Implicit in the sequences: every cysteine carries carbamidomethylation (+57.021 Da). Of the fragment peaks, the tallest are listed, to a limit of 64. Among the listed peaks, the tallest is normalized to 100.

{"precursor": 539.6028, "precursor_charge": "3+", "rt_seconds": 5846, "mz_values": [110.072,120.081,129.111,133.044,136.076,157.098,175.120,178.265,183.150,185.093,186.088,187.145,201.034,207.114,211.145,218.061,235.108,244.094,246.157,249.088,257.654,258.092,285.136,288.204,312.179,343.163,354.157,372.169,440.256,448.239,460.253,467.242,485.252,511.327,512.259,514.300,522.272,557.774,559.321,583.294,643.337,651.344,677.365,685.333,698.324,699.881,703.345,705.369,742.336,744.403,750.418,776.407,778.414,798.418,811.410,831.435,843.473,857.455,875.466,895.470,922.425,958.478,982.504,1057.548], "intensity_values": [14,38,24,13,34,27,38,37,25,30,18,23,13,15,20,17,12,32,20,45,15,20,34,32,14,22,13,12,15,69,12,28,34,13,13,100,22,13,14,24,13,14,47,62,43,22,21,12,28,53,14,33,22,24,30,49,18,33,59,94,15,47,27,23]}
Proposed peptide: FHSIPCPTYPEIR
Conf.: confident
Other contenders: -
Elemental formula: C74H109N19O20S
Theoretical neutral mass: 1615.7817 Da
Error: +3.0 ppm
Bond coverage: 9 of 12
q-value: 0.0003
Observed mass: 1615.787 Da
Fragment ions: 514.300 -> y4, 875.466 -> y7, 677.365 -> y5, 175.120 -> y1, 120.081 -> imm. F, 136.076 -> imm. Y, 285.136 -> b2, 485.252 -> b4, 857.455 -> y7-H2O, 288.204 -> y2, 467.242 -> b4-H2O, 742.336 -> b6, 778.414 -> y6, 257.654 -> y4++, 922.425 -> b8-H2O, 110.072 -> imm. H, 133.044 -> imm. C(cam), 557.774 -> y9-H2O++, 354.157 -> b3-H2O, 372.169 -> b3
Looks chimeric with: GCDQVVFLDAAEHR (3+, m/z 539.59): 218.061 -> b2, 312.179 -> y2, 512.259 -> y4, 583.294 -> y5, 698.324 -> y6, 811.410 -> y7, 958.478 -> y8, 1057.548 -> y9

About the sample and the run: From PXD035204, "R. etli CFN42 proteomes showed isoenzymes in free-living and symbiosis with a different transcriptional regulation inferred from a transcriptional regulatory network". The sample was taken from Rhizobium etli CFN 42. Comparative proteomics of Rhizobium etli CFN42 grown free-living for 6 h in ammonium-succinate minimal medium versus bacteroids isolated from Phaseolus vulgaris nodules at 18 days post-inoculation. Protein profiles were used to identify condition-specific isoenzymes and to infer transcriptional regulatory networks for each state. Recorded for this sample: strain: CFN42; material: bacteroids from root nodules; setting: symbiosis with Phaseolus vulgaris; time: 18 days post-inoculation. Peptides were produced with trypsin as the protease. Mass spectrometer LTQ, fragmentation HCD.